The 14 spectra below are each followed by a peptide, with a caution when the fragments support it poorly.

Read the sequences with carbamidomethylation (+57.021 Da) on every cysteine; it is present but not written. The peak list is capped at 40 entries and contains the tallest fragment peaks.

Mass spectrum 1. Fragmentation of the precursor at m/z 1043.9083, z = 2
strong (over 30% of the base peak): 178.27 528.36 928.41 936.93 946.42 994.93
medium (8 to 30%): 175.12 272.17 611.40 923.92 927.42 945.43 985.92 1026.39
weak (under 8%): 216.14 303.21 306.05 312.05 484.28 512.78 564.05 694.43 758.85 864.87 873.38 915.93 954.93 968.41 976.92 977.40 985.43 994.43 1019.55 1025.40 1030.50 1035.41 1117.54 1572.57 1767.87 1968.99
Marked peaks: no ion series assigned
Plausible peptides: unassigned
Measured neutral mass: 2085.802 Da

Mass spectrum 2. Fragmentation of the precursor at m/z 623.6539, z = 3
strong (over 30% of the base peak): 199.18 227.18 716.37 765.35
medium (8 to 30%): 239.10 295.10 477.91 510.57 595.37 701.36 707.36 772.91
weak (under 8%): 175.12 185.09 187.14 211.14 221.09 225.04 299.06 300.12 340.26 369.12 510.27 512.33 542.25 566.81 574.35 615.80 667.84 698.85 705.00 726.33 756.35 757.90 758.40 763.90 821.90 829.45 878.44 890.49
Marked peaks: y1 +R (175.12) | y10^2 (615.80) | y13^2 +PSD (765.35) | y13^3 (510.57) | y14^2 +I (821.90) | y15^2 +L (878.44) | b2 +IL (227.18) | b3 +I (340.26) | y8-98 (890.49) | y9-98^2 (510.27) | y10-98^2 (566.81) | y12-98^2 (667.84) | y13-98^2 (716.37) | y13-18^2 (756.35) | y14-98^2 (772.91) | y15-98^2 (829.45) | a2 (199.18) | int. PS (185.09) | int. IP (211.14) | int. PSD (300.12) | int. PSDIE (542.25)
Plausible peptides:
* ILIPSDIESSKSS[Phospho]TRR | 25%
* ILIPSDIESSKS[Phospho]STRR | 25%
* ILIPSDIESS[Phospho]KSSTRR | 20%
* ILIPSDIES[Phospho]SKSSTRR | 15%
Measured neutral mass: 1867.940 Da

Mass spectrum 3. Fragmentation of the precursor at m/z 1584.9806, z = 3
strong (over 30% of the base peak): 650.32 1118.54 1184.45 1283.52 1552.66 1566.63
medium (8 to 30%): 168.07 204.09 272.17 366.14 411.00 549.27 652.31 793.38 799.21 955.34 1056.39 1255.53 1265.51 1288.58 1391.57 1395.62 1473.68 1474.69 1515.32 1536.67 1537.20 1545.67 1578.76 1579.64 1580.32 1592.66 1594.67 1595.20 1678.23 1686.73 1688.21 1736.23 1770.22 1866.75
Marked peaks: no ion series assigned
Plausible peptides: not identified
Measured neutral mass: 4751.920 Da

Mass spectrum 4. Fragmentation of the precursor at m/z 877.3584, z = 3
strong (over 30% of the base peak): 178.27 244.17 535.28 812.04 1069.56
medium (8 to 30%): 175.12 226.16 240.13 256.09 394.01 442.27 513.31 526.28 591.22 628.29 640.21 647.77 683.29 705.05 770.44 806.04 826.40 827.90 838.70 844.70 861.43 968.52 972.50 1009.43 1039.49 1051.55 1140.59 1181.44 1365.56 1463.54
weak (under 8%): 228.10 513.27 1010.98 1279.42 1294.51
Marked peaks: y2 +PK (244.17) | y4 +PT (442.27) | y5 +A (513.31) | y7 +KE (770.44) | y9 +SD (972.50) | y10 +P (1069.56) | y10^2 (535.28) | y11 +A (1140.59) | y16^2 (861.43) | y2-18 (226.16) | y10-18 (1051.55) | y10-18^2 (526.28) | y19-98^2 (1010.98) | y20-98^2 (1039.49) | b3-98 (256.09) | b12-98 (1279.42) | b12-98^2 (640.21) | b14-98 (1463.54) | precursor-98^3 (844.70) | int. PSDKEA (628.29)
Plausible peptides:
* GS[Phospho]ETGS[Phospho]ETHESDLAPSDKEAPTPK | 45%
* GS[Phospho]ETGSET[Phospho]HESDLAPSDKEAPTPK | 15%
* GSET[Phospho]GS[Phospho]ETHESDLAPSDKEAPTPK | 15%
* GS[Phospho]ETGSETHES[Phospho]DLAPSDKEAPTPK | 10%
* another sequence or form | 15%
Measured neutral mass: 2629.053 Da

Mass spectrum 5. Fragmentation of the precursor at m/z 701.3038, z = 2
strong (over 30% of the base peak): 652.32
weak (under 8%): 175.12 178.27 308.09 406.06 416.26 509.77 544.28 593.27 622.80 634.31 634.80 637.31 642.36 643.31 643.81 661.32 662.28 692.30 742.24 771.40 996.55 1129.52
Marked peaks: no ion series assigned
Plausible peptides: no confident match
Measured neutral mass: 1400.593 Da

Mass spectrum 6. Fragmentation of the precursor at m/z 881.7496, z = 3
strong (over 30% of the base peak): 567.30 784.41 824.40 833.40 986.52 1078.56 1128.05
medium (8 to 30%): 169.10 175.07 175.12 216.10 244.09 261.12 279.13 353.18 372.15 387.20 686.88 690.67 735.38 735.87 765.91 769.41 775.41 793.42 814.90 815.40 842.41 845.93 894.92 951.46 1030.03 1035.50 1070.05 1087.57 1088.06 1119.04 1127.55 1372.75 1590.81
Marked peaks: no ion series assigned
Plausible peptides: no peptide assigned
Measured neutral mass: 2642.227 Da

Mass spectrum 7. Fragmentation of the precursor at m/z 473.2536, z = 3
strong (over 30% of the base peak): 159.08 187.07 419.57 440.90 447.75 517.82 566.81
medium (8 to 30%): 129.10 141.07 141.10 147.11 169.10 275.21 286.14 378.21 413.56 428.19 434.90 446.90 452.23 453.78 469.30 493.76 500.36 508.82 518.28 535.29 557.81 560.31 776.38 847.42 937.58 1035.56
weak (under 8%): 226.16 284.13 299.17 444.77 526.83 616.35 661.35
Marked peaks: y1 +K (147.11) | y2 +K (275.21) | y4 +PK (500.36) | y8 (1035.56) | y8^2 (518.28) | y9^2 +P (566.81) | y9^3 (378.21) | y10^2 +V (616.35) | b2 +GE (187.07) | b3 +V (286.14) | y1-18 (129.10) | y8-98 (937.58) | y8-98^2 (469.30) | y9-98^2 (517.82) | y9-18^2 (557.81) | a2 (159.08) | int. PK (226.16)
Plausible peptides:
* GEVPPKET[Phospho]PKKK | 99%
Mass error: +0.8 ppm
Measured neutral mass: 1416.739 Da

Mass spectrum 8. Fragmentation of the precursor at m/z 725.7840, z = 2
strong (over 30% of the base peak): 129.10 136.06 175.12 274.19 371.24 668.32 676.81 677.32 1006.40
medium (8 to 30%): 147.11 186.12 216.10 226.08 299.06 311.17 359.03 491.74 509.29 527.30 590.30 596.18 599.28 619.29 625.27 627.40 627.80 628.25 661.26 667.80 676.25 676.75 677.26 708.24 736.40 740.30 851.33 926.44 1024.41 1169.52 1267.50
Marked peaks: y1 +R (175.12) | y2 +V (274.19) | y3 +P (371.24) | y5 +SS[Phospho] (625.27) | y6 +D (740.30) | y5-98 (527.30) | y7-17 (851.33) | y9-98 (1024.41) | b3-18 (311.17)
Plausible peptides:
* LSQS[Phospho]SQDSS[Phospho]PVR | 50%
* LSQSS[Phospho]QDSS[Phospho]PVR | 30%
* LSQS[Phospho]SQDS[Phospho]SPVR | 10%
* LSQSS[Phospho]QDS[Phospho]SPVR | 5%
Measured neutral mass: 1449.553 Da

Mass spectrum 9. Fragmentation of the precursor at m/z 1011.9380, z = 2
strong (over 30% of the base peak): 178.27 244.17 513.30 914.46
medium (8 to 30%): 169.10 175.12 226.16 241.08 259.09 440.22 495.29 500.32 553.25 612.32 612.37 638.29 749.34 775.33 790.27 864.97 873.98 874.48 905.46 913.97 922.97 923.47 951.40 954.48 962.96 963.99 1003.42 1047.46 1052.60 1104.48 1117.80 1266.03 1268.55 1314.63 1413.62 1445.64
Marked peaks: no ion series assigned
Plausible peptides: unknown
Measured neutral mass: 2021.861 Da

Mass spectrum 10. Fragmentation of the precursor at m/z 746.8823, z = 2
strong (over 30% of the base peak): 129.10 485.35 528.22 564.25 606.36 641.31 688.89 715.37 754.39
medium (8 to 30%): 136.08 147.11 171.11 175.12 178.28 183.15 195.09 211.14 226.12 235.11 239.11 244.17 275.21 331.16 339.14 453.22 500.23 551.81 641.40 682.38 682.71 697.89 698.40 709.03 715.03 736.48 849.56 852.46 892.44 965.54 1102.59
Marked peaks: y1 +K (147.11) | y2 +K (275.21) | y4 +PL (485.35) | y7 +ISS[Phospho] (852.46) | y8 +L (965.54) | y9^2 +H (551.81) | b4 (528.22) | b5 +L (641.31) | b6 +I (754.39) | y1-18 (129.10) | y6-98 (641.40) | a2 (235.11) | a4 (500.23) | precursor-98^2 (697.89) | precursor-98^2 iso1 (698.40)
Plausible peptides:
* DFQHLISS[Phospho]PLKK | 85%
* DFQHLIS[Phospho]SPLKK | 10%
Mass error: +0.9 ppm
Measured neutral mass: 1491.750 Da

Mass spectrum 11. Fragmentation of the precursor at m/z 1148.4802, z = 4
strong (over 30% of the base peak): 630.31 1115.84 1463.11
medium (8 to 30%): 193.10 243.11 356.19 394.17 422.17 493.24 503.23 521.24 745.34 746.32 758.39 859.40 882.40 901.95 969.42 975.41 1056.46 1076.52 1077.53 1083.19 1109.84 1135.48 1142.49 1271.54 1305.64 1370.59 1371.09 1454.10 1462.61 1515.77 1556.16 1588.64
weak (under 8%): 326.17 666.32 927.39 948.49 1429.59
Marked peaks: no ion series assigned
Plausible peptides: no peptide assigned
Measured neutral mass: 4589.892 Da

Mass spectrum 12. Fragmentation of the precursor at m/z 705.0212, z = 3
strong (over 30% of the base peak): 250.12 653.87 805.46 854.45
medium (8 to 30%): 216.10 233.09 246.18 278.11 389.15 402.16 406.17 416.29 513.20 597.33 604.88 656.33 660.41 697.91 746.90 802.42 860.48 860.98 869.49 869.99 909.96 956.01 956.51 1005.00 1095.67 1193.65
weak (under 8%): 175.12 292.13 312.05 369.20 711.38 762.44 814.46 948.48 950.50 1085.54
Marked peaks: y2 +VK (246.18) | y4 +GI (416.29) | y6 +PF (660.41) | y10 (1193.65) | y10^2 (597.33) | y11^2 +I (653.87) | y12^2 +D (711.38) | y13^2 +A (746.90) | y15^2 +SQ (854.45) | b2 +NY (278.11) | b3 +Q (406.17) | y10-98 (1095.67) | y11-98^2 (604.88) | y13-98^2 (697.91) | y14-17^2 (802.42) | y15-98^2 (805.46) | y16-98^2 (869.49) | y16-17^2 (909.96) | b3-17 (389.15) | a2 (250.12) | int. QS (216.10) | int. YQ (292.13) | int. SQAD (402.16) | y16-98^2 iso1 (869.99)
Plausible peptides:
* NYQSQADIPIRS[Phospho]PFGIVK | 99%
Mass error: +0.6 ppm
Measured neutral mass: 2112.042 Da

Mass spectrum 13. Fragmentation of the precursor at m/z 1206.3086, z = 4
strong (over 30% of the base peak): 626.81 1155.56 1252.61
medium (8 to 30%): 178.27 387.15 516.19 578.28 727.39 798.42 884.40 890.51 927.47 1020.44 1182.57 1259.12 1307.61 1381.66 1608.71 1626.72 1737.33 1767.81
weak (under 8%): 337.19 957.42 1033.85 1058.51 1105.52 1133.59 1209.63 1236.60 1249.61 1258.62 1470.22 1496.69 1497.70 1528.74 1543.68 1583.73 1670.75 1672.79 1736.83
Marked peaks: no ion series assigned
Plausible peptides: no confident match
Measured neutral mass: 4821.205 Da

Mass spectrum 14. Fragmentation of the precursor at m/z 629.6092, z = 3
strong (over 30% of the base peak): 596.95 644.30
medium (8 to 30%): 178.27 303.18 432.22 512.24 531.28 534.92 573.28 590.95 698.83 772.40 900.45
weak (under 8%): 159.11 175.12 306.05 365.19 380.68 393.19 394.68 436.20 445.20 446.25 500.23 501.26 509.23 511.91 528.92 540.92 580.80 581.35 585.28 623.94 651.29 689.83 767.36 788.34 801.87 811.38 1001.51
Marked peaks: y1 +R (175.12) | y2 +Q (303.18) | y3 +E (432.22) | y5 +PD (644.30) | y6 +K (772.40) | y7 +Q (900.45) | y8 +T (1001.51) | y8^2 (501.26) | y12^2 (698.83) | y13^2 +H (767.36) | y13^3 (511.91) | y12-18^2 (689.83) | y14-98^2 (801.87) | b4-98 (393.19) | b7-98 (651.29) | b8-98 (788.34) | b8-98^2 (394.68) | b9-98^2 (445.20) | b10-98^2 (509.23) | b11-98^2 (573.28) | a2 (159.11) | precursor-98^3 (596.95) | precursor-17^3 (623.94) | y13^3 iso1 (512.24)
Plausible peptides:
* SVS[Phospho]HGSNHTQKPDEQR | 65%
* S[Phospho]VSHGSNHTQKPDEQR | 30%
Measured neutral mass: 1885.806 Da

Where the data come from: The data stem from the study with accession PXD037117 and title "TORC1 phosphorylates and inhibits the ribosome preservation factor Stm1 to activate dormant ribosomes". Species listed for the study: Saccharomyces cerevisiae and Homo sapiens. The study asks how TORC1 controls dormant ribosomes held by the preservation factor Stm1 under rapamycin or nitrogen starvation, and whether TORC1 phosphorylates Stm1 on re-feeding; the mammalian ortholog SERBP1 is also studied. Note that the instrument was Orbitrap Fusion Lumos.